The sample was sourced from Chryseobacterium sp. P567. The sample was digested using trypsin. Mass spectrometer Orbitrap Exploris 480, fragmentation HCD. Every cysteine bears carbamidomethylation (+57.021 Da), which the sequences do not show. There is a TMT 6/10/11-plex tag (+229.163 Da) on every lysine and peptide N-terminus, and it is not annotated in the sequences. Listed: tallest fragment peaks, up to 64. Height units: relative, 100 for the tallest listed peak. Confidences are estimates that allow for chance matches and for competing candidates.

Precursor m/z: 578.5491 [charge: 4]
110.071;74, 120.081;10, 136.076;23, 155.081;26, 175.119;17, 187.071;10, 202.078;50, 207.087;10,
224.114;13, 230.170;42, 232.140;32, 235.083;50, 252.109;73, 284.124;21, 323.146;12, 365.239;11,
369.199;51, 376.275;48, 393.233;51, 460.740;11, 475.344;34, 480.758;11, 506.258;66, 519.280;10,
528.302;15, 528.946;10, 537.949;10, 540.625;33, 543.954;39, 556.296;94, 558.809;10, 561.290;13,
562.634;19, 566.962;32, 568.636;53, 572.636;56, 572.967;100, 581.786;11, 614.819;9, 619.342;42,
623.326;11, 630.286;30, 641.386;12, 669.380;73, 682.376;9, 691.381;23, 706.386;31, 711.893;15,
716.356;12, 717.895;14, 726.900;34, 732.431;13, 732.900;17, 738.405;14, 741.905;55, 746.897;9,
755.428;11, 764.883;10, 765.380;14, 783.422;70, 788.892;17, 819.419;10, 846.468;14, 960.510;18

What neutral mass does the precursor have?
The expression (m/z − 1.00728) × 4 evaluates to 2310.167 Da.

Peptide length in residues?
Length: 18 residues.

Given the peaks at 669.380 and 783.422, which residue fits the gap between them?
The distance between the peaks is 114.042, which fits the residue mass of asparagine (N), 114.043.

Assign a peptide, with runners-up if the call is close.
#1 YYLNPGEQ(deam)GVNNLLHHGR | 95%

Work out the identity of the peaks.
110.071 (H immonium); 136.076 (Y immonium); 155.081 (internal PG); 175.119 (y1); 187.071 (internal GE); 230.170 (tag ion); 232.140 (y2); 284.124 (internal PGE); 365.239 (a1); 369.199 (y3); 393.233 (b1); 480.758 (y8^2+); 506.258 (y4); 528.302 (a2); 556.296 (b2); 558.809 (y10^2+); 619.342 (y5); 623.326 (y11^2+); 641.386 (a3); 669.380 (b3); 716.356 (y13^2+); 732.431 (y6); 755.428 (a4); 764.883 (y14^2+); 765.380 (y14^2+ isotope); 783.422 (b4); 846.468 (y7); 960.510 (y8)